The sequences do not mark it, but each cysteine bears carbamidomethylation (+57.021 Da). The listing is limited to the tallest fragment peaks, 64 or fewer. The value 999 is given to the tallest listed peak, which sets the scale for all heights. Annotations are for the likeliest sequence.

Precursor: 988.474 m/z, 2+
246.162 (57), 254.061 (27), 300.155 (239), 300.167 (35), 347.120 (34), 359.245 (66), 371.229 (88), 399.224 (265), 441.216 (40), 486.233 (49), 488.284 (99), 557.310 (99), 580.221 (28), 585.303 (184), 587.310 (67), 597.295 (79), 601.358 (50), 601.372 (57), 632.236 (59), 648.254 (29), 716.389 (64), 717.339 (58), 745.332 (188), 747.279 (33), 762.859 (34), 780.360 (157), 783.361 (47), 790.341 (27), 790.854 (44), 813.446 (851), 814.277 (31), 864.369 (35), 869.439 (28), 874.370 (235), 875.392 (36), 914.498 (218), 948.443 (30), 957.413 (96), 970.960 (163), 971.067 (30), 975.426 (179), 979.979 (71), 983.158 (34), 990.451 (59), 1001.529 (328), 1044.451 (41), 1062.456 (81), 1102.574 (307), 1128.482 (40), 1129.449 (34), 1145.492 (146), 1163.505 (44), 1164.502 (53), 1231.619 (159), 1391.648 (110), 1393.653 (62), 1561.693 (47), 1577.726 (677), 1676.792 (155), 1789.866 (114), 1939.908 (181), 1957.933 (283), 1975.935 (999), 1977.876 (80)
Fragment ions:
300.155,b3
347.120,internal WC
359.245,y3
371.229,a4
399.224,b4
488.284,y4
557.310,a5
585.303,b5
601.372,y5
716.389,y6
717.339,a6
745.332,b6
780.360,y13-H2O++
813.446,y7
874.370,b7
914.498,y8
957.413,b8-H2O
975.426,b8
1001.529,y9
1044.451,b9-H2O
1062.456,b9
1102.574,y10
1145.492,b10-H2O
1163.505,b10
1164.502,b10 M+1
1231.619,y11
1391.648,y12
1577.726,y13
1676.792,y14
1789.866,y15
1975.935,p
Peptide candidates: {"ADLVWCETSTPDLELAR": "confident"}
Mods: only the fixed ones | Molecular formula: C85H134N22O30S | Calculated mass: 1974.9357 Da | Bond coverage: 13 of 16 | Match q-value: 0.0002 | Organism: Escherichia coli | Neutral mass: 1974.933 Da | Specificity: one end was not made by the enzyme | Stretches of unproven order: A1-D2, L15-R17

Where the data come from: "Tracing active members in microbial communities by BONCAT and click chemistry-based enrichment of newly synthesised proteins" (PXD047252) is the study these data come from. Organisms in this study: Saccharomyces cerevisiae and Escherichia coli str. K-12 substr. W3110. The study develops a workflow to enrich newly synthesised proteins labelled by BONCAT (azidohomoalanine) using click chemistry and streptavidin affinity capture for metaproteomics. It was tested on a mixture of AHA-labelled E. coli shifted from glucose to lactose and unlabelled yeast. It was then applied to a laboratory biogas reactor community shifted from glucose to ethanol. Experimental condition: extract: newly synthesised protein eluate (amino acid-blocked streptavidin beads). Protease used: trypsin. Acquired on Bruker Daltonics timsTOF series.